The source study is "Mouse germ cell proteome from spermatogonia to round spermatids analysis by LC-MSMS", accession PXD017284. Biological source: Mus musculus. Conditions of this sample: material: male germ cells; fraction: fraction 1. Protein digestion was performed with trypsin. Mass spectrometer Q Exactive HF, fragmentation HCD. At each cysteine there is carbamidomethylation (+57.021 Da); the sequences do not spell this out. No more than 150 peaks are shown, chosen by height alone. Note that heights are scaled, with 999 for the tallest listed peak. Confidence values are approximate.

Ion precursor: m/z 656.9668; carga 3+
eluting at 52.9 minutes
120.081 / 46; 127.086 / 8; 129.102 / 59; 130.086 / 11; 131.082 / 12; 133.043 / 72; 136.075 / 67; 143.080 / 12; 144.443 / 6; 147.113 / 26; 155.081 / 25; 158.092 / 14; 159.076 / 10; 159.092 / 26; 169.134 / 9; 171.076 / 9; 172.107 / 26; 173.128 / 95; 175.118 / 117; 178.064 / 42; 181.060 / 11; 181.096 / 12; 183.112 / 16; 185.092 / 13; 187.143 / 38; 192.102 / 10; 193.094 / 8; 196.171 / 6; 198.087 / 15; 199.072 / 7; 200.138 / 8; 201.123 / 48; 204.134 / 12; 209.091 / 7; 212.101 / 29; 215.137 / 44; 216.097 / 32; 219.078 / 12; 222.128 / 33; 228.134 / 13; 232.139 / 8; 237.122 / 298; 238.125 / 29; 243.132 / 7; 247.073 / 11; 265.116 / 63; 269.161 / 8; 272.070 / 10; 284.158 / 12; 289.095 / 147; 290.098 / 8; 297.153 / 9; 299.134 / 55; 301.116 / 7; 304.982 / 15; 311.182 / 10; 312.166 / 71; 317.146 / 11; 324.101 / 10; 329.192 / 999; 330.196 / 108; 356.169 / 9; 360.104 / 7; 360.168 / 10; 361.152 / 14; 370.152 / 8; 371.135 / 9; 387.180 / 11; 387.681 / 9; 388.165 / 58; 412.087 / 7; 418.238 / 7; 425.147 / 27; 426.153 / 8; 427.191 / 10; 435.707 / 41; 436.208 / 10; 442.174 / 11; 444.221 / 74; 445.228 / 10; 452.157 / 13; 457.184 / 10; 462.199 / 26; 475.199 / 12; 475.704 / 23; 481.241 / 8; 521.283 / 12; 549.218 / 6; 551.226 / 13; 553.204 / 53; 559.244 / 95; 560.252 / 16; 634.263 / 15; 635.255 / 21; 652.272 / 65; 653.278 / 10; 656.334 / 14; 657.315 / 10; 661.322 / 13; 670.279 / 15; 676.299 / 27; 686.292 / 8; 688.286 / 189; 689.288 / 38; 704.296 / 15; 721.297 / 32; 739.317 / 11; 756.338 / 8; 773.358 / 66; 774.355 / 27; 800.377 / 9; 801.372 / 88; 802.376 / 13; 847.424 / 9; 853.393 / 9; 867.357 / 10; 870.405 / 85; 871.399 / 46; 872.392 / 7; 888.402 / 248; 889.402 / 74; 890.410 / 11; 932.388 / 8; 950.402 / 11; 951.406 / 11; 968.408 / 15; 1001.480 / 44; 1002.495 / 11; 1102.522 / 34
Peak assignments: 175.118: y1, 232.139: y2, 329.192: y3, 444.221: y4, 559.244: y5, 688.286: y6, 801.372: y7, 888.402: y8, 1001.480: y9, 1102.522: y10, 265.116: b2, 425.147: b3, 553.204: b4, 652.272: b5, 867.357: b7, 968.408: b8, 158.092: y1-NH3, 311.182: y3-H2O, 312.166: y3-NH3, 427.191: y4-NH3, 670.279: y6-H2O, 634.263: b5-H2O, 721.297: b6-H2O, 950.402: b8-H2O, 237.122: a2, 127.086: internal PG-CO, 155.081: internal PG, 173.128: internal LS-CO, 183.112: internal LS-H2O, 187.143: internal TL-CO, 198.087: internal SQ-H2O, 200.138: internal QV-CO, 201.123: internal LS, 215.137: internal TL, 216.097: internal SQ, 228.134: internal QV, 243.132: internal LE, 289.095: internal CQ, 299.134: internal SQT-H2O, 317.146: internal SQT, 324.101: internal YC, 360.104: internal EDD, 388.165: internal CQV, 452.157: internal YCQ, 551.226: internal YCQV, 133.043: Imm-C(cam), 136.075: Imm-Y, 238.125: a2 isotope, 290.098: internal CQ isotope, 330.196: y3 isotope, 426.153: b3 isotope, 445.228: y4 isotope, 560.252: y5 isotope, 653.278: b5 isotope, 689.288: y6 isotope, 802.376: y7 isotope, 889.402: y8 isotope, 890.410: y8 2nd isotope, 951.406: b8-H2O isotope
Peptide: TYCQVSQTLSLEDDPGR
Confidence: 0.99
Calculated mass: 1967.8895 Da
Precursor error: -5.5 ppm
Share of listed intensity explained: 76%
Bonds covered: 14 of 16
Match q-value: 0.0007
Protein match: Testis-expressed protein 101 (Tex101, Q9JMI7)
Protein's organism: Mus musculus
Precursor neutral mass: 1967.879 Da
Order not fixed by the main ion series: T1-Y2, S6-Q7